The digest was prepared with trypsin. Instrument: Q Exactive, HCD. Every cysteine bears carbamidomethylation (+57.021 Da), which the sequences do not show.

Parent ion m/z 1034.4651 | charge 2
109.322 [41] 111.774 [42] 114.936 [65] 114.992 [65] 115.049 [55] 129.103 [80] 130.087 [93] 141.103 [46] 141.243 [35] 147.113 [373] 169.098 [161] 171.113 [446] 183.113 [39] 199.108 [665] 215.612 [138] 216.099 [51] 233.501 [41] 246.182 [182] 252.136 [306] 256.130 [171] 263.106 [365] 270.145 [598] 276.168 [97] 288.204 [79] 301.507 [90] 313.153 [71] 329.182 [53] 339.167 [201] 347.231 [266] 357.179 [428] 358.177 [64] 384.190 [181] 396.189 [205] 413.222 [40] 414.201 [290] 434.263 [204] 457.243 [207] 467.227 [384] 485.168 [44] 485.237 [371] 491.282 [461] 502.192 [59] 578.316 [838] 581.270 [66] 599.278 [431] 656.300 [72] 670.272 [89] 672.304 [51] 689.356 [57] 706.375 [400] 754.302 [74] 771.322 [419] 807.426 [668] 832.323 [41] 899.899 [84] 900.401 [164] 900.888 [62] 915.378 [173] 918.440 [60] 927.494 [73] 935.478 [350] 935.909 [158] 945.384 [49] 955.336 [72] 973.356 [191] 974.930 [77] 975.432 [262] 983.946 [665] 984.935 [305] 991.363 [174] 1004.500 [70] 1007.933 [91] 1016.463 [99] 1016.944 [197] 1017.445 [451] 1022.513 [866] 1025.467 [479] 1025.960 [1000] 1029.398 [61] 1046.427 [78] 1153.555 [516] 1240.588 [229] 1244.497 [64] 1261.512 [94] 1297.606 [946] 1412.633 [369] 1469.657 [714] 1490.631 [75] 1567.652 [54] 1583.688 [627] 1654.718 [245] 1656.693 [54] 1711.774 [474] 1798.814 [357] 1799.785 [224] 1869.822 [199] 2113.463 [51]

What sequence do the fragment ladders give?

A neutral mass of 2066.916 Da follows from the precursor at m/z 1034.4651 with charge 2+.

Starting from water plus a proton (19.018), the y series reads from the C-terminus:
y1 147.113: +128.095 = K
y2 246.182: +99.069 = V
y3 347.231: +101.049 = T
y4 434.263: +87.032 = S
y5 491.282: +57.019 = G
y6 578.316: +87.034 = S
y7 706.375: +128.059 = Q
y8 807.426: +101.051 = T
y9 935.478: +128.052 = Q
y10 1022.513: +87.035 = S
y11 1153.555: +131.042 = M
y12 1240.588: +87.033 = S
y13 1297.606: +57.018 = G
y14 1412.633: +115.027 = D
y15 1469.657: +57.024 = G
y16 1583.688: +114.031 = N
y17 1654.718: +71.030 = A
y? 1869.822: +215.104 = a mass that would fit N + T, or Q + S
The whole peptide (MH+) lies 198.10 above the last y ion, matching a mass that would fit P + T

b series, reading in from the N-terminus, initial value a proton (1.007):
b2 199.108: +198.101 = a mass that would fit P + T
b3 270.145: +71.037 = A
b4 357.179: +87.034 = S
b5 414.201: +57.022 = G
b6 485.237: +71.036 = A
b7 599.278: +114.041 = N
b8 656.300: +57.022 = G
b9 771.322: +115.022 = D
b11 915.378: +144.056 = a mass that would fit G + S
b12 1046.427: +131.049 = M
b14 1261.512: +215.085 = a mass that would fit N + T, or Q + S
b16 1490.631: +229.119 = a mass that would fit Q + T

Partial sequence: <gap 198.101>ASGANGDGSMSQTQSGSTVK.

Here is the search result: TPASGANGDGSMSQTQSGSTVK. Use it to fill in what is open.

198.101 = TP (calculated 198.100)
Whole peptide: calculated 2066.917 Da, measured 2066.916.

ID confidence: confident
Marked peaks:
y(1)-H2O 129.103
y(1)-NH3 130.087
internal PA-CO 141.103
y(1) 147.113
internal PA 169.098
a(2) 171.113
b(2) 199.108
internal SQ 216.099
y(2) 246.182
b(3)-H2O 252.136
internal PAS 256.130
b(3) 270.145
internal PASG 313.153
a(4) 329.182
b(4)-H2O 339.167
y(3) 347.231
b(4) 357.179
internal PASGA 384.190
b(5)-H2O 396.189
b(5) 414.201
y(4) 434.263
a(6) 457.243
b(6)-H2O 467.227
b(6) 485.237
y(5) 491.282
y(6) 578.316
b(7)-H2O 581.270
b(7) 599.278
b(8) 656.300
y(7)-NH3 689.356
y(7) 706.375
b(9)-NH3 754.302
b(9) 771.322
y(8) 807.426
y(19)²⁺ 899.899
y(19)²⁺ 13C 900.401
b(11) 915.378
y(9)-NH3 918.440
y(9) 935.478
y(21)-H2O²⁺ 974.930
y(21)-NH3²⁺ 975.432
y(21)²⁺ 983.946
y(10)-H2O 1004.500
y(10) 1022.513
p-H2O²⁺ 1025.467
p-NH3²⁺ 1025.960
b(12)-NH3 1029.398
b(12) 1046.427
y(11) 1153.555
y(12) 1240.588
b(14)-NH3 1244.497
b(14) 1261.512
y(13) 1297.606
y(14) 1412.633
y(15) 1469.657
b(16) 1490.631
y(16) 1583.688
y(17) 1654.718
y(18) 1711.774
y(19) 1798.814
y(20) 1869.822